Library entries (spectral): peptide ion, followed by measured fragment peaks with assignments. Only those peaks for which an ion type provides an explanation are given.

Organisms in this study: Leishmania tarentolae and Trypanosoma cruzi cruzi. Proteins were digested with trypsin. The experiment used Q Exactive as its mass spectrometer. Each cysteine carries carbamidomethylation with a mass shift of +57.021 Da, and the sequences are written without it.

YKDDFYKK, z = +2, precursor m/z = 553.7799
84.081 | 30 Imm-K-NH3
101.108 | 2 Imm-K
120.081 | 7 Imm-F
129.102 | 100 y_1-H2O
130.086 | 9 y_1-NH3
136.075 | 36 Imm-Y
147.113 | 13 y_1
231.061 | 2 internal DD
257.197 | 3 y_2-H2O
275.139 | 3 b_2-NH3
275.208 | 8 y_2
292.165 | 11 b_2
378.129 | 13 internal DDF
407.194 | 3 b_3
438.268 | 3 y_3
472.246 | 7 y_7++
522.218 | 2 b_4
585.339 | 6 y_4
641.291 | 3 a_5
669.288 | 4 b_5
700.362 | 6 y_5
797.379 | 5 y_6-H2O
815.390 | 22 y_6
943.481 | 5 y_7
Probability correct: 99%

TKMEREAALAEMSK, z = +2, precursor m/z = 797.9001
129.102 | 55 y_1-H2O
130.086 | 27 y_1-NH3
147.113 | 45 y_1
216.134 | 32 y_2-H2O
234.144 | 71 y_2
365.183 | 62 y_3
494.225 | 21 y_4
515.771 | 26 b_9++
551.291 | 28 b_10++
615.810 | 39 b_11++
646.336 | 21 b_5
681.329 | 42 b_12++
724.846 | 22 b_13++
788.898 | 26 p-H2O++
789.389 | 34 p-NH3++
1030.531 | 31 b_9
1101.559 | 30 b_10
1230.601 | 100 b_11
1361.659 | 47 b_12
1365.643 | 30 y_12
1448.695 | 27 b_13
Probability correct: 99%